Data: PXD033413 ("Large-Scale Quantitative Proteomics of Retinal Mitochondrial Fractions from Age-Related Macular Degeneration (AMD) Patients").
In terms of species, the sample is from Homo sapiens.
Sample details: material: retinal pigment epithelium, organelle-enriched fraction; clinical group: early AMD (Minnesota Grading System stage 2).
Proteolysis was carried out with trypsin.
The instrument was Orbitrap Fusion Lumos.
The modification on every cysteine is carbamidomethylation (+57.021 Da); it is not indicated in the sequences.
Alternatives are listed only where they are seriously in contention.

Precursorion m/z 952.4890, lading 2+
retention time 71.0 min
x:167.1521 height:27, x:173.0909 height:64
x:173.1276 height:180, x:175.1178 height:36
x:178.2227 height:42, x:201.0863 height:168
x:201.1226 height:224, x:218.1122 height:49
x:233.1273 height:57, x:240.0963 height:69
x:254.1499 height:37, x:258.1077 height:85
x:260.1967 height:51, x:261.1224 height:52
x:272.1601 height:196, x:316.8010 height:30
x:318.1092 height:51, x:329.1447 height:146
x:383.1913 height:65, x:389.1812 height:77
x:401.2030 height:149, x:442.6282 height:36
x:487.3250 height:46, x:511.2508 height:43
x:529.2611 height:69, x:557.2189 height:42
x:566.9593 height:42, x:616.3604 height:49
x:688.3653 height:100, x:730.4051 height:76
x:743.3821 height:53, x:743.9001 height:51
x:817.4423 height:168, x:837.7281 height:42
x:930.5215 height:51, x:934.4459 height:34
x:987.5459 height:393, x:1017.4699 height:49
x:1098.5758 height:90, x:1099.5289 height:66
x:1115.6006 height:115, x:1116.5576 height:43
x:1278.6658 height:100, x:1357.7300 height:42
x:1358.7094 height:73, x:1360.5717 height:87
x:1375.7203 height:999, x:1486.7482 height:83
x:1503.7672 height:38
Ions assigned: [(173.0909, "internal AE-CO"), (173.1276, "a2"), (201.0863, "internal AE"), (201.1226, "b2"), (233.1273, "internal PY-CO"), (240.0963, "internal EQ-H2O"), (254.1499, "b3-H2O"), (258.1077, "internal EQ"), (260.1967, "y2"), (261.1224, "internal PY"), (272.1601, "b3"), (329.1447, "internal AEQ"), (383.1913, "b4-H2O"), (389.1812, "internal QPY"), (401.2030, "b4"), (487.3250, "y4"), (511.2508, "b5-H2O"), (529.2611, "b5"), (616.3604, "y5"), (688.3653, "y12++"), (730.4051, "y6"), (743.3821, "y13-H2O++"), (817.4423, "y7"), (930.5215, "y8"), (987.5459, "y9"), (1098.5758, "y10-NH3"), (1115.6006, "y10"), (1278.6658, "y11"), (1357.7300, "y12-H2O"), (1358.7094, "y12-NH3"), (1375.7203, "y12"), (1486.7482, "y13-NH3"), (1503.7672, "y13")]
Peptide call: SLAEQPYQGLSNEQVLK - high
Modified residues: none
Chemical formula: C83H134N22O29
Theoretical neutral mass: 1902.9687 Da
Share of listed intensity explained: 85%
Bond coverage: 13 of 16
Protein match: Insulin receptor (INSR, P06213)
Location: 1231-1247
Organism: Homo sapiens
Measured neutral mass: 1902.963 Da
Residues whose order the peaks leave open: S1-L2, Q14-V15, L16-K17